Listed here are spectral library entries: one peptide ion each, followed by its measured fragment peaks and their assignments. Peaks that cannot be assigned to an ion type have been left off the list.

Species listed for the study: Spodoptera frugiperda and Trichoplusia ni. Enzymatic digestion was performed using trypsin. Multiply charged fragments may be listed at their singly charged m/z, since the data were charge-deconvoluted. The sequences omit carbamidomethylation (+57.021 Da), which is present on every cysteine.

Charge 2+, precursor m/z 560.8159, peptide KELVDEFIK
120.081 (25) F immonium
129.102 (100) y1-H2O+
130.086 (16) y1-NH3+
147.113 (71) y1+
240.136 (24) b2-H2O+
241.118 (18) b2-NH3+
407.265 (16) y3+
552.306 (49) prec-NH3++
651.342 (18) y5+
750.407 (28) y6+
861.440 (25) b7+
863.488 (91) y7+
974.516 (16) b8+
992.532 (86) y8+
Confidence in the match: very high

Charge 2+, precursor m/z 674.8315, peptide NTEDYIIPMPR
136.075 (9) Y immonium
188.104 (16) a2+
198.087 (9) b2-H2O+
216.098 (24) b2+
255.145 (12) y2-NH3+
272.174 (13) y2+
327.131 (7) b3-H2O+
443.142 (8) b4-NH3+
460.168 (12) b4+
500.266 (100) y4+
613.349 (64) y5+
726.434 (53) y6+
889.499 (40) y7+
1004.527 (69) y8+
1133.566 (58) y9+
Confidence in the match: very high

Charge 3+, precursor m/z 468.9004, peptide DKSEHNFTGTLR
120.081 (26) F immonium
175.119 (39) y1+
226.119 (37) b2-H2O+
299.136 (9) b5++
356.151 (11) b6++
389.256 (10) y3+
446.272 (74) y4+
464.739 (11) y8-NH3++
473.248 (23) y8++
547.319 (100) y5+
597.268 (15) b5+
694.390 (42) y6+
808.434 (60) y7+
1161.561 (30) y10+
Confidence in the match: very high

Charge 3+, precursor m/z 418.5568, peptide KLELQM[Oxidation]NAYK
129.102 (90) y1-H2O+
130.086 (50) y1-NH3+
136.076 (100) Y immonium
147.113 (89) y1+
242.187 (14) b2+
310.177 (55) y2+
353.218 (11) b3-H2O+
371.228 (16) b3+
381.215 (32) y3+
484.314 (30) b4+
495.260 (14) y4+
642.290 (12) y5+
Confidence in the match: very high

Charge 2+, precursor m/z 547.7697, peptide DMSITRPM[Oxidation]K
129.102 (45) y1-H2O+
130.086 (16) y1-NH3+
147.113 (20) y1+
219.080 (100) a2+
247.075 (34) b2+
316.096 (21) b3-H2O+
327.203 (7) y3-CH4SO+
334.106 (16) b3+
391.201 (9) y3+
458.270 (8) int SITR
584.352 (30) y5-CH4SO+
648.350 (42) y5+
697.434 (18) y6-CH4SO+
761.434 (22) y6+
784.467 (75) y7-CH4SO+
848.466 (62) y7+
Confidence in the match: very high